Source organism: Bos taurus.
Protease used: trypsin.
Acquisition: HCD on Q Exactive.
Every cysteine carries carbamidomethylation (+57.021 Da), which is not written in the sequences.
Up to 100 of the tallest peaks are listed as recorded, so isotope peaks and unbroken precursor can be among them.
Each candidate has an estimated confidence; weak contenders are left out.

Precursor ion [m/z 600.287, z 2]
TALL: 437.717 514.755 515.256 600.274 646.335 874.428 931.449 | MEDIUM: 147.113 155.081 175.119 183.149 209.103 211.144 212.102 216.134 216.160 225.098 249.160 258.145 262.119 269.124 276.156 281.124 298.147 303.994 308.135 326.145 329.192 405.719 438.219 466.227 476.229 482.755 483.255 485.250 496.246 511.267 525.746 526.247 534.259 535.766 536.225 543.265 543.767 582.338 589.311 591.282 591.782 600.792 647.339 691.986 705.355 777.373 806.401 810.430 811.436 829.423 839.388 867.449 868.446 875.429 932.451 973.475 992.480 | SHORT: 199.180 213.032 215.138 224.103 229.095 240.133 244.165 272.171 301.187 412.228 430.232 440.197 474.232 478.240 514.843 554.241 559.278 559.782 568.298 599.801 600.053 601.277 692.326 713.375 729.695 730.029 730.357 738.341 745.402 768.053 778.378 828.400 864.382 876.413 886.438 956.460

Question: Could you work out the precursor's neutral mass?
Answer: Take the m/z, subtract 1.00728, multiply what remains by 2, and you get 1198.559 Da.

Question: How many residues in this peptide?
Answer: Peptide length = 13 residues.

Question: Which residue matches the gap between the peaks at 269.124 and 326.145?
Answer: The match is glycine (G): gap 57.021, residue mass 57.021.

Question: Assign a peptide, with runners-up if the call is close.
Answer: GGGPGPMGLM(ox)GPR - 99%

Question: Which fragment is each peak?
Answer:
ion	m/z
int GP	155.08
y1	175.12
int GGP	212.10
b4	269.12
y2	272.17
b5-H2O	308.14
b5	326.15
y3	329.19
y8-CH4SO^2	405.72
y4-CH4SO	412.23
y8^2	437.72
y8^2 13C	438.22
int PGPMG	440.20
y9^2	466.23
y4	476.23
y10-CH4SO^2	482.76
y10-CH4SO^2 13C	483.26
y11-CH4SO^2	511.27
y10^2	514.76
y10^2 13C	515.26
a7	526.25
b7-H2O	536.23
y11^2	543.27
y11^2 13C	543.77
b7	554.24
y6-CH4SO	582.34
y5	589.31
precursor-H2O^2	591.28
precursor-H2O^2 13C	591.78
y6	646.34
y6 13C	647.34
y7-CH4SO	713.38
y7	777.37
y7 13C	778.38
y8-CH4SO	810.43
y8-CH4SO 13C	811.44
y9-CH4SO	867.45
y9-CH4SO 13C	868.45
y8	874.43
y8 13C	875.43
y9	931.45
y9 13C	932.45